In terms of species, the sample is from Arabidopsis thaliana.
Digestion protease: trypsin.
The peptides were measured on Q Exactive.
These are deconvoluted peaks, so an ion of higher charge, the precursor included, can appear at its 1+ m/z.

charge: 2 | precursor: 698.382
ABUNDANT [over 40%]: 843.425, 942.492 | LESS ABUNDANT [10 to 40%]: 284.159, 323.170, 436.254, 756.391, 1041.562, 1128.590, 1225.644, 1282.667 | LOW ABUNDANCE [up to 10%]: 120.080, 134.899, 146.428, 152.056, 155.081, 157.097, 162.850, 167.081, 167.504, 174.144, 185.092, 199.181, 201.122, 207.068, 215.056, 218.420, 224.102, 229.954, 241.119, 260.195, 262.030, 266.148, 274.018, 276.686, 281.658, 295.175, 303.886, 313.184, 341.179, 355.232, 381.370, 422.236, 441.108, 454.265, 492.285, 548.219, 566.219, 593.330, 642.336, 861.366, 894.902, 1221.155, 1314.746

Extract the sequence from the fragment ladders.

Precursor record: m/z 698.382 | charge 2+ | neutral mass 1394.749 Da.

Starting from water plus a proton (19.018), the y series reads from the C-terminus:
y2 260.195: +241.177 = a gap that could be K + L/I
y4 492.285: +232.090 = a gap that could be M + T
y5 593.330: +101.045 = T
y6 756.391: +163.061 = Y
y7 843.425: +87.034 = S
y8 942.492: +99.067 = V
y9 1041.562: +99.070 = V
y10 1128.590: +87.028 = S
y11 1225.644: +97.054 = P
y12 1282.667: +57.023 = G
MH+ exceeds the last y ion by 113.09, corresponding to L/I

So far the sequence reads LGPSVVSYT[232.090][241.177], with masses in place of the unread parts. L stands for leucine or isoleucine, which have the same mass.

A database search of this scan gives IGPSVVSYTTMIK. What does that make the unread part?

232.090: TM, 232.088 by calculation
241.177: IK, 241.179 by calculation
Peptide mass: 1394.748 Da (calculated).

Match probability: 99%
Annotation:
942.492 → y8
843.425 → y7
1225.644 → y11
1128.590 → y10
1041.562 → y9
1282.667 → y12
756.391 → y6
284.159 → int(PSV)
436.254 → b5-H2O
266.148 → int(PSV-H2O)
185.092 → int(PS)
155.081 → int(GP)
341.179 → int(GPSV)
593.330 → y5
492.285 → y4
260.195 → y2
454.265 → b5
167.081 → int(PS-H2O)
157.097 → int(PS-CO)